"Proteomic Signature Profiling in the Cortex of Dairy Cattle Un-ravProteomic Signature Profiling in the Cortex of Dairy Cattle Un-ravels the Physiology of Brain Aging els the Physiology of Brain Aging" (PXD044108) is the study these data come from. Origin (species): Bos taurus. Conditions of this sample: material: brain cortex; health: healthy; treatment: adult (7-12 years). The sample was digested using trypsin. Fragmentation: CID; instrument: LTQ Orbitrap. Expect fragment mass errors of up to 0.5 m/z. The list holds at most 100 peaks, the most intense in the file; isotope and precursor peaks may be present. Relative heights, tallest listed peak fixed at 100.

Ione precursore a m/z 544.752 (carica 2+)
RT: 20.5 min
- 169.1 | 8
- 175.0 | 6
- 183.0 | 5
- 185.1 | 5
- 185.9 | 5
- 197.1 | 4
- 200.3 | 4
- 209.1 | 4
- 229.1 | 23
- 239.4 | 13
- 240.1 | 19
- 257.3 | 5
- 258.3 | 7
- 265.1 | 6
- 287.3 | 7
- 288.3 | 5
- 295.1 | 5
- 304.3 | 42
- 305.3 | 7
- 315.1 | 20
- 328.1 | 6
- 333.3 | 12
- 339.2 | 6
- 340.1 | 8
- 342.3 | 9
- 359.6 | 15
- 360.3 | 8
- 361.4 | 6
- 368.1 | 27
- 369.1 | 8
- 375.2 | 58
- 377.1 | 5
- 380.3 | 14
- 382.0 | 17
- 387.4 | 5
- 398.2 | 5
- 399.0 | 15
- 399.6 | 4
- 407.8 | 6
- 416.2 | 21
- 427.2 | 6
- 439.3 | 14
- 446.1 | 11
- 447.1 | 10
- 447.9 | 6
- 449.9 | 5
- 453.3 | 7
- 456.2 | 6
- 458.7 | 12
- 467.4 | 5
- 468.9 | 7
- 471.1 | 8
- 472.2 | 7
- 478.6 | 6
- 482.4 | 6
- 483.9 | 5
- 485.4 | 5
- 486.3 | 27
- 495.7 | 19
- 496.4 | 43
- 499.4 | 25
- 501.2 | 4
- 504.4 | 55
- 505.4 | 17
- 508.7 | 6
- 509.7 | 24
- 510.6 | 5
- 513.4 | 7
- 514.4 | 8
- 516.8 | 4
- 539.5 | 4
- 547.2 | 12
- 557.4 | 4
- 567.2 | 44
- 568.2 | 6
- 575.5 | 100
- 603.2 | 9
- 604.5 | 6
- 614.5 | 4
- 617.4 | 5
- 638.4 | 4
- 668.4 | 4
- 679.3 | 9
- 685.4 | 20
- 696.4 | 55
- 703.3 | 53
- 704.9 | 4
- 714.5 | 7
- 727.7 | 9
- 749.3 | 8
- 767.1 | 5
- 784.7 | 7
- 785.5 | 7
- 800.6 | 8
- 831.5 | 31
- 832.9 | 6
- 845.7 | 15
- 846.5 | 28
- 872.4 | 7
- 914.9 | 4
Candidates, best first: {"EQQQAEAER": 0.99}
Calculated mass: 1087.4894 Da | Share of listed intensity explained: 42% | Cleavages seen: 6 of 8 | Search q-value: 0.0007 | Observed mass: 1087.489 Da | Order taken from the database: E1-Q2, E8-R9
Peak annotations:
  304.3 y2
  375.2 y3
  504.4 y4
  575.5 y5
  703.3 y6
  831.5 y7
  258.3 b2
  514.4 b4
  714.5 b6
  785.5 b7
  685.4 y6-H2O
  240.1 b2-H2O
  496.4 b4-H2O
  696.4 b6-H2O
  486.3 y4-H2O or a4
  505.4 y4 13C